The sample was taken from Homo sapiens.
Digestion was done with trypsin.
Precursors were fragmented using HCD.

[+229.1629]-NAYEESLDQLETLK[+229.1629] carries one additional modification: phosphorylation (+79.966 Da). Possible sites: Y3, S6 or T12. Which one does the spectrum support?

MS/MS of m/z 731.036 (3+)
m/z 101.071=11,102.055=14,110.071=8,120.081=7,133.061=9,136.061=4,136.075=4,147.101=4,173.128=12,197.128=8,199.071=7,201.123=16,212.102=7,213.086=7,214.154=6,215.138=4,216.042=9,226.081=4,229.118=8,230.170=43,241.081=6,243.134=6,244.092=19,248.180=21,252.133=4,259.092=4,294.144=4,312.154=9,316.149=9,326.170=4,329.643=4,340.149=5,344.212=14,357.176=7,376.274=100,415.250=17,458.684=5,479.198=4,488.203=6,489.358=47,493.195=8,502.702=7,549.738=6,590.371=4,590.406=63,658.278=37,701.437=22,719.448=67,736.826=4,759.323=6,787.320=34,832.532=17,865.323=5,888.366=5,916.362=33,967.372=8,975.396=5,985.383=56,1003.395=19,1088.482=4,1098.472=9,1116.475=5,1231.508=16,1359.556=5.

The site of modification is Y3; the peptide is [+229.1629]-NAY[+79.9663]EESLDQLETLK[+229.1629]. Agreement with b3 at 658.278, b4 at 787.320 and b5 at 916.362 is found for Y3 but not for S6. A fit to y3 at 590.406, b3 at 658.278 and y4 at 719.448 is obtained with Y3 and not with T12.

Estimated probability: 0.99
Interpreted peaks: 101.071 immonium Q, 102.055 immonium E, 136.075 immonium Y, 173.128 int SL-CO, 197.128 int TL-H2O, 201.123 int SL, 215.138 int TL, 216.042 immonium Y(ph), 229.118 int LD, 230.170 intact tag, 241.081 int EE-H2O, 243.134 int LE, 244.092 int DQ, 259.092 int EE, 316.149 int SLD, 344.212 b1, 357.176 int LDQ, 376.274 y1, 415.250 b2, 489.358 y2, 590.406 y3, 658.278 b3, 701.437 y4-H2O, 719.448 y4, 759.323 a4, 787.320 b4, 832.532 y5, 888.366 a5, 916.362 b5, 975.396 a6, 985.383 b6-H2O, 1003.395 b6, 1088.482 a7, 1098.472 b7-H2O, 1116.475 b7, 1231.508 b8, 1359.556 b9